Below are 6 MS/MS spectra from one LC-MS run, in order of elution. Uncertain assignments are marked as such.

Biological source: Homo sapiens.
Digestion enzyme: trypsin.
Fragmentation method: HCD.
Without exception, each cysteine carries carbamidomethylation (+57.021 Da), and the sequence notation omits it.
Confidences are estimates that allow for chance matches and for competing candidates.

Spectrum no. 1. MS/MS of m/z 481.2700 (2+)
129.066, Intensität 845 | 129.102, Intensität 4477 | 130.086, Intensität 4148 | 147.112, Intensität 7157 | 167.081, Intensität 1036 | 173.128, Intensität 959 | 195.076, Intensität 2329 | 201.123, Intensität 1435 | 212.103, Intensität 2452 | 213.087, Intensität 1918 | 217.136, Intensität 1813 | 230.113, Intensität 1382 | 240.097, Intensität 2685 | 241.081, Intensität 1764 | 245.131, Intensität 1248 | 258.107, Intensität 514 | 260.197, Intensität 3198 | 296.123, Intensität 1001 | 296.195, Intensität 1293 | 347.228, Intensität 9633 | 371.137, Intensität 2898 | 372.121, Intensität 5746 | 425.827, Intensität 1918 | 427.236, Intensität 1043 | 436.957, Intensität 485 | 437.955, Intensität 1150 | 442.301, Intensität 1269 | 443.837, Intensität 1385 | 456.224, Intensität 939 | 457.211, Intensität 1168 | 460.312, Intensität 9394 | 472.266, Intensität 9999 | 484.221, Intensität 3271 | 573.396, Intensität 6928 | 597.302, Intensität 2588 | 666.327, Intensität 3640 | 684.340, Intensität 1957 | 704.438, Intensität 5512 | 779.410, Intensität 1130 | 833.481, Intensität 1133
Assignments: 472.266 -> precursor-H2O++, 347.228 -> y3+, 460.312 -> y4+, 147.112 -> y1+, 573.396 -> y5+, 372.121 -> b3-NH3+, 704.438 -> y6+, 129.102 -> y1-H2O+, 130.086 -> y1-NH3+, 484.221 -> b4-H2O+, 260.197 -> y2+, 371.137 -> b3-H2O+, 240.097 -> b2-H2O+, 597.302 -> b5-H2O+, 684.340 -> b6-H2O+, 217.136 -> ML-CO internal, 241.081 -> b2-NH3+, 201.123 -> LS internal, 230.113 -> a2+, 442.301 -> y4-H2O+, 245.131 -> ML internal, 833.481 -> y7+, 173.128 -> LS-CO internal, 258.107 -> b2+
Rank 1: QEMLLSLK
Confidence: probable
Modified residues: none
Theoretical neutral mass: 960.5314 Da
Precursor error: -6.2 ppm

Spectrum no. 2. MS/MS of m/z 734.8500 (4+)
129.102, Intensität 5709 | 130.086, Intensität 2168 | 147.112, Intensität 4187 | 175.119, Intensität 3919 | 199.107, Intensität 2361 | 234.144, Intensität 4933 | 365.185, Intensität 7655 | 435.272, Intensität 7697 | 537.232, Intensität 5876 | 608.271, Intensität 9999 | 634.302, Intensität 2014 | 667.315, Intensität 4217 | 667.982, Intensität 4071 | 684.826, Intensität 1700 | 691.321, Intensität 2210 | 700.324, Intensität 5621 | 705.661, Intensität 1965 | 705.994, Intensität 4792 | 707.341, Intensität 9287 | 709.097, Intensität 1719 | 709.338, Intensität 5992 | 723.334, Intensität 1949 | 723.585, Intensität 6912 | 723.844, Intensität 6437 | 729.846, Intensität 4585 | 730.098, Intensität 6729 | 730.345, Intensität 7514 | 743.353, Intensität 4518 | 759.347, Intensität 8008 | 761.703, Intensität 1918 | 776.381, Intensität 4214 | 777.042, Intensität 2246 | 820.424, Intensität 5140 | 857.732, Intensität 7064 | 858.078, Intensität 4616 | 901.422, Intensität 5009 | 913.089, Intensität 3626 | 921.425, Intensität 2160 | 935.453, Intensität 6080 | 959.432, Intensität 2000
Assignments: 608.271 -> y6+, 707.341 -> y7+, 365.185 -> y3+, 730.345 -> precursor-H2O++++, 935.453 -> y9+, 537.232 -> y5+, 129.102 -> y1-H2O+, 820.424 -> y8+, 234.144 -> y2+, 858.078 -> b24+++, 147.112 -> y1+, 667.982 -> b18+++, 777.042 -> b21+++, 130.086 -> y1-NH3+
Rank 1: [+42.0106]-WETGEVQAQSAAKTPSCKDIVAGDMSK
Confidence: probable
Modified residues: acetylation on the N-terminus
Theoretical neutral mass: 2935.3692 Da
Precursor error: +0.6 ppm

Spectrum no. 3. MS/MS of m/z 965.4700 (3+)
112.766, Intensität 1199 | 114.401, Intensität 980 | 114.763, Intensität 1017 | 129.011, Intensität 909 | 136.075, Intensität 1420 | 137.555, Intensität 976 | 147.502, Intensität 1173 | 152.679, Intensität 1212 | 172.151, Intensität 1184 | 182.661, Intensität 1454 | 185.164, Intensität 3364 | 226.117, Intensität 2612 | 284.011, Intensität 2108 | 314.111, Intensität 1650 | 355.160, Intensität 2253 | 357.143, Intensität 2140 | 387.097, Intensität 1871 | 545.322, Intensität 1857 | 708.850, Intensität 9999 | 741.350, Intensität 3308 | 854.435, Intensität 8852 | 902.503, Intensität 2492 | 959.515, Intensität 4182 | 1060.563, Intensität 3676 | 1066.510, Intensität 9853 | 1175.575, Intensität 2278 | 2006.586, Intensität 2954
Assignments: 708.850 -> y14++, 1066.510 -> b9+, 854.435 -> b7+, 959.515 -> y9+, 1060.563 -> y10+, 185.164 -> a2+, 741.350 -> b6+, 226.117 -> PQ internal, 902.503 -> y8+, 1175.575 -> y11+, 355.160 -> PQE internal, 545.322 -> y5+
Rank 1: VLEFDHLPDPQEGPGSDTGTQQEGVLK selected as M+1
Confidence: probable
Modified residues: none
Theoretical neutral mass: 2892.3777 Da

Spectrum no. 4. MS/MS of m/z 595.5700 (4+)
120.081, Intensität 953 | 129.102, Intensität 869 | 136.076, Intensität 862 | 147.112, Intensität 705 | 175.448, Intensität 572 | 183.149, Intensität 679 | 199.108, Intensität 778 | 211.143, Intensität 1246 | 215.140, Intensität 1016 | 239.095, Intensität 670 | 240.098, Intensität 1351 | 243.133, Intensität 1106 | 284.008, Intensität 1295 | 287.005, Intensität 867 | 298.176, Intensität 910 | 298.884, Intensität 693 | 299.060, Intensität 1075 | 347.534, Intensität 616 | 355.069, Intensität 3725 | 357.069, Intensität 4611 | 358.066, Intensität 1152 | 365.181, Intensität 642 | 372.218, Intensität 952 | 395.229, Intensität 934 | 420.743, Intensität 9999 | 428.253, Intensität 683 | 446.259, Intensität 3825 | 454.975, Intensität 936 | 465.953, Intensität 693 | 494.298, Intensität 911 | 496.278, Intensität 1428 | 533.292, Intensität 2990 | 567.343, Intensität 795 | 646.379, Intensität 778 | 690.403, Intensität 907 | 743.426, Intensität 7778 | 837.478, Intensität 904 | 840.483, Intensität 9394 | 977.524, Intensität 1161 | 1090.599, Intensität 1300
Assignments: 420.743 -> y8++, 840.483 -> y8+, 743.426 -> y7+, 446.259 -> y4+, 533.292 -> y5+, 496.278 -> b5+, 1090.599 -> b11-H2O+, 211.143 -> PL internal, 977.524 -> b10-H2O+, 243.133 -> LE internal, 215.140 -> TI internal, 372.218 -> y7++, 395.229 -> PSPL internal, 494.298 -> PSPLV internal, 298.176 -> SPL internal, 837.478 -> b8+, 129.102 -> y1-H2O+, 199.108 -> b2+, 646.379 -> y6+, 147.112 -> y1+, 428.253 -> y4-H2O+, 183.149 -> PL-CO internal, 365.181 -> b4-H2O+
Rank 1: TPSPLVLEGTIEQSSPPLSPTTK
Confidence: probable
Modified residues: none
Theoretical neutral mass: 2378.2581 Da
Precursor error: -3.0 ppm

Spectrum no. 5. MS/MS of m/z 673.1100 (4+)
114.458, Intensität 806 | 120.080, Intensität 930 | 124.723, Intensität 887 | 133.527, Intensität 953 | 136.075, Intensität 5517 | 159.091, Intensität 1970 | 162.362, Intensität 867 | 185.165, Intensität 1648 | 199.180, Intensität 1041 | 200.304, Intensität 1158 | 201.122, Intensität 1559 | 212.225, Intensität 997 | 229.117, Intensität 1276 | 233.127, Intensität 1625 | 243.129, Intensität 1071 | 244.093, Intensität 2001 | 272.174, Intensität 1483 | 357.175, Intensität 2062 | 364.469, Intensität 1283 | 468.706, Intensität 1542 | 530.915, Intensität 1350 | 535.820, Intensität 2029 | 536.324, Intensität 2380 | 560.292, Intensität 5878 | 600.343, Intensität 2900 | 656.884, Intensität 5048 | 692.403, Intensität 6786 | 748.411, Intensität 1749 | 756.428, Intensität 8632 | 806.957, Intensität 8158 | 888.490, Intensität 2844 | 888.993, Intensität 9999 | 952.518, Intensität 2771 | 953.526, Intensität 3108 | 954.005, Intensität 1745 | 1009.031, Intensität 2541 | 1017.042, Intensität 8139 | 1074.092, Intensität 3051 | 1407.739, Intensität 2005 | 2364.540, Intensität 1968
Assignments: 888.993 -> y16++ isotope, 756.428 -> y14++, 806.957 -> y15++, 1017.042 -> y18++, 692.403 -> y13++, 136.075 -> Imm-Y, 656.884 -> y12++, 600.343 -> y11++, 888.490 -> y16++, 952.518 -> y17++, 536.324 -> y10++ isotope, 357.175 -> b3+, 535.820 -> y10++, 244.093 -> DQ internal, 159.091 -> Imm-W, 201.122 -> a2+, 229.117 -> b2+
Rank 1: IDQWLEQYTQAIETAGRTPKLAR selected as M+1
Confidence: probable
Modified residues: none
Theoretical neutral mass: 2687.4031 Da

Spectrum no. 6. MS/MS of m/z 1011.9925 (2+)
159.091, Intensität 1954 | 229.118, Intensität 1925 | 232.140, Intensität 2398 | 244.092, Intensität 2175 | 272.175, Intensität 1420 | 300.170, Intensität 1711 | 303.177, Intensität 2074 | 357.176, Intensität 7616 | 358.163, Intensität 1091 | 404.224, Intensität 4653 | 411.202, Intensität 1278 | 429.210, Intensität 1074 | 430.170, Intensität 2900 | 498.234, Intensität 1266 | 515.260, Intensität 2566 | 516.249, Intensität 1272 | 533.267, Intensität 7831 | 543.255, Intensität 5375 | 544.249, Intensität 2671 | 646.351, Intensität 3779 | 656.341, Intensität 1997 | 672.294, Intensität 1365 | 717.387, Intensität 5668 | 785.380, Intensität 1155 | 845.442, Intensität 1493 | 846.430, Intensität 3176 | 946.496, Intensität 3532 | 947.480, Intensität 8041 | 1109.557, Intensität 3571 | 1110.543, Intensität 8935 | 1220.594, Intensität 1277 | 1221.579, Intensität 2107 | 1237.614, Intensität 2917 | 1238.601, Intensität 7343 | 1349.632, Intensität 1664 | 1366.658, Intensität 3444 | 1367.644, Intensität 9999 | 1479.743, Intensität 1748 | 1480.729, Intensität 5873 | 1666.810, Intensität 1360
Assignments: 1367.644 -> y12+, 1110.543 -> y10+, 947.480 -> y9+, 533.267 -> y5+, 357.176 -> b3+, 1238.601 -> y11+, 1480.729 -> y13+, 717.387 -> y7+, 543.255 -> b4+, 404.224 -> y4+, 646.351 -> y6+, 846.430 -> y8+, 430.170 -> DQW internal, 515.260 -> y5-H2O+, 232.140 -> y2+, 244.092 -> DQ internal, 1221.579 -> y11-NH3+, 303.177 -> y3+, 656.341 -> b5+, 159.091 -> Imm-W, 229.118 -> b2+, 300.170 -> WL internal, 1349.632 -> y12-H2O+, 272.175 -> WL-CO internal, 1666.810 -> y14+, 411.202 -> WLE-H2O internal, 1220.594 -> y11-H2O+, 785.380 -> b6+, 429.210 -> WLE internal
Rank 1: IDQWLEQYTQ[+0.9840]AIETAGR
Confidence: favoured
Competing matches: IDQWLEQ[+0.9840]YTQAIETAGR (outside chance)
The site of the modification is ambiguous.